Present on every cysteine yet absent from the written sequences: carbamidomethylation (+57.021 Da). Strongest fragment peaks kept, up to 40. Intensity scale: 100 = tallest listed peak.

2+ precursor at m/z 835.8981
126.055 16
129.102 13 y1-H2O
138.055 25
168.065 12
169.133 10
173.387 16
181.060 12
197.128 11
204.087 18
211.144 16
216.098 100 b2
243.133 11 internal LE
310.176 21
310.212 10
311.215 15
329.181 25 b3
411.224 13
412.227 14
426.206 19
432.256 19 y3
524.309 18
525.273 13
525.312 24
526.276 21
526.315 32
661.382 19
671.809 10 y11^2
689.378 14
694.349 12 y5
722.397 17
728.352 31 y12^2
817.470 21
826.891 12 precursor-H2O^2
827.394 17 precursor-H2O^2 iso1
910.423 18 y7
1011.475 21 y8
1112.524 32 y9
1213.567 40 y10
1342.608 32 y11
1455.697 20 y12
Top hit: SQLETTTSEFDREK, 0.99
PTMs: none; Chemical formula: C69H111N19O29; Monoisotopic mass: 1669.7795 Da; Precursor mass error: +1.3 ppm; Matched intensity: 50%; Bond coverage: 8 of 13; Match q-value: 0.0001

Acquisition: Label-free metaproteomics of stool microbes from healthy volunteers and ulcerative colitis patients, run in parallel with 16S rRNA sequencing, to find proteins differing between the groups. A subset of samples was also enriched with a biotinylated fluorophosphonate probe to profile active serine hydrolases. Sample details: organism: human gut microbiota; material: fecal microbes (stool). Digestion was done with trypsin. Spectra from Orbitrap Fusion, fragmentation method HCD.